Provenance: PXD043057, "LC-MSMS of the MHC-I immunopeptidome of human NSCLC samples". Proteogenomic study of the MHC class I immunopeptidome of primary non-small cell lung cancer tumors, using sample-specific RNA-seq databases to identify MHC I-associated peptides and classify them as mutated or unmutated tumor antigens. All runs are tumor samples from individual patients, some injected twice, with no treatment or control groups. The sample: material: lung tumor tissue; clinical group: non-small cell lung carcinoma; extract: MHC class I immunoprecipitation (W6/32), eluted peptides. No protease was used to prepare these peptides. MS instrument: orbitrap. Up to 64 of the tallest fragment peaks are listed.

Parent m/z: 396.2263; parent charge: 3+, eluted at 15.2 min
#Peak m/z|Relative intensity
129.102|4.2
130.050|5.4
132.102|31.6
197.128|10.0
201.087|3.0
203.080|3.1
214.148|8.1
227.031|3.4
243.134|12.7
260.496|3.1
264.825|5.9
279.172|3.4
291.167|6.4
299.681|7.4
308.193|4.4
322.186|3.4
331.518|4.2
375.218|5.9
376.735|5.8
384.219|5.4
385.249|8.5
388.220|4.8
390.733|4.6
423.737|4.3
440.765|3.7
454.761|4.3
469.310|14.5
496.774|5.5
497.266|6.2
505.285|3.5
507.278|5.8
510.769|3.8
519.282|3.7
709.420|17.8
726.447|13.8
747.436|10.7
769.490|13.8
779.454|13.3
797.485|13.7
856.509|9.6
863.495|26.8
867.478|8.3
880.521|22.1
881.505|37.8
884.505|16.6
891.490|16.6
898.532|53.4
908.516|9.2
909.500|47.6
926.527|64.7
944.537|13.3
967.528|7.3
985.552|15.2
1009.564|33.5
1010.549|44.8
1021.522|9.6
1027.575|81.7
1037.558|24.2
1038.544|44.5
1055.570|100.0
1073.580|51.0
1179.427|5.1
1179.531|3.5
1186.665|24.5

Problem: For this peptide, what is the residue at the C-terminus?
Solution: Leucine or isoleucine [L/I].

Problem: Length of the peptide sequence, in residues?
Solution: 9 residues long.

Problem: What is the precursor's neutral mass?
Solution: That works out to 1185.657 Da: (m/z − 1.00728) × 3.

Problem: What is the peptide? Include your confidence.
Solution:
1) RRREKAEEL	confident

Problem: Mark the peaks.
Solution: y1 (132.102), b3 (469.310), b4++ (299.681), b5 (726.447), b6 (797.485), b7 (926.527), b8 (1055.570), y2-H2O (243.134), y8-NH3++ (507.278), b4-NH3++ (291.167), b5-NH3 (709.420), b6-NH3++ (390.733), b7-H2O (908.516), b7-NH3 (909.500), b7-H2O++ (454.761), b8-H2O (1037.558), b8-NH3 (1038.544), b8-H2O++ (519.282), a6 (769.490), a7 (898.532), a8 (1027.575), prec (1186.665), int AE (201.087)

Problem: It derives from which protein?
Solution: UBX domain-containing protein 1 (UBXN1, Q04323), residues 150 to 158.

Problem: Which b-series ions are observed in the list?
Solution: b3, b4, b5, b6, b7 and b8.